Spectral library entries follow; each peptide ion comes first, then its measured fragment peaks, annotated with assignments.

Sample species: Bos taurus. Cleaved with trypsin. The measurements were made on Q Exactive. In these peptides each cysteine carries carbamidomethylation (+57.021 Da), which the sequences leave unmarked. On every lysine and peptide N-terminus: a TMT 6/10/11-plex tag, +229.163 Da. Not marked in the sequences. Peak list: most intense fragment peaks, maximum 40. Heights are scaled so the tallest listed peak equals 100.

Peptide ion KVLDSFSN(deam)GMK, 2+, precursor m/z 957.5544
110.07 (Intensität 9)
120.08 (Intensität 5) immonium F
133.04 (Intensität 6)
136.08 (Intensität 15)
138.05 (Intensität 7)
159.13 (Intensität 6)
173.15 (Intensität 7)
176.16 (Intensität 9)
188.16 (Intensität 7)
230.17 (Intensität 100) tag ion
235.12 (Intensität 9)
248.18 (Intensität 8)
376.28 (Intensität 34) y1
448.80 (Intensität 5)
460.22 (Intensität 13)
516.30 (Intensität 6)
544.29 (Intensität 12)
559.43 (Intensität 6) a1
564.34 (Intensität 100) y3
587.43 (Intensität 26) b1
657.38 (Intensität 8)
658.51 (Intensität 5) a2
679.37 (Intensität 8) y4
686.49 (Intensität 10) b2
687.91 (Intensität 5)
766.40 (Intensität 5) y5
799.59 (Intensität 5) b3
817.41 (Intensität 5)
914.61 (Intensität 34) b4
948.55 (Intensität 8) p-H2O++
951.82 (Intensität 6)
952.14 (Intensität 7)
1000.50 (Intensität 18) y7
1001.47 (Intensität 6)
1003.47 (Intensität 19)
1253.75 (Intensität 5)
1350.77 (Intensität 42) b8
1357.17 (Intensität 5)
1755.97 (Intensität 11)
1756.97 (Intensität 15)
How sure: 99%

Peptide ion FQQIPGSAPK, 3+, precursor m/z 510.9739
101.07 (Intensität 13) immonium Q
110.07 (Intensität 13)
120.08 (Intensität 7) immonium F
155.08 (Intensität 18) internal PG
175.12 (Intensität 7)
224.10 (Intensität 17) internal PGS-H2O
230.17 (Intensität 100) tag ion
237.17 (Intensität 18) y2++
242.11 (Intensität 15) internal PGS
248.18 (Intensität 9)
253.15 (Intensität 9)
261.67 (Intensität 10)
295.14 (Intensität 11)
313.15 (Intensität 7) internal PGSA
315.26 (Intensität 10)
329.24 (Intensität 7)
343.25 (Intensität 14)
376.28 (Intensität 44) y1
377.24 (Intensität 26) b1
393.24 (Intensität 8) y6++
394.26 (Intensität 8)
425.27 (Intensität 9)
430.29 (Intensität 9)
473.33 (Intensität 95) y2
477.32 (Intensität 13)
505.30 (Intensität 45) b2
522.32 (Intensität 22)
544.37 (Intensität 7) y3
605.36 (Intensität 23) a3
631.40 (Intensität 7) y4
633.35 (Intensität 81) b3
652.42 (Intensität 7)
677.44 (Intensität 13)
688.43 (Intensität 22)
688.95 (Intensität 8)
718.45 (Intensität 8) a4
746.44 (Intensität 20) b4
785.47 (Intensität 34) y6
861.56 (Intensität 10)
862.56 (Intensität 18)
How sure: 99%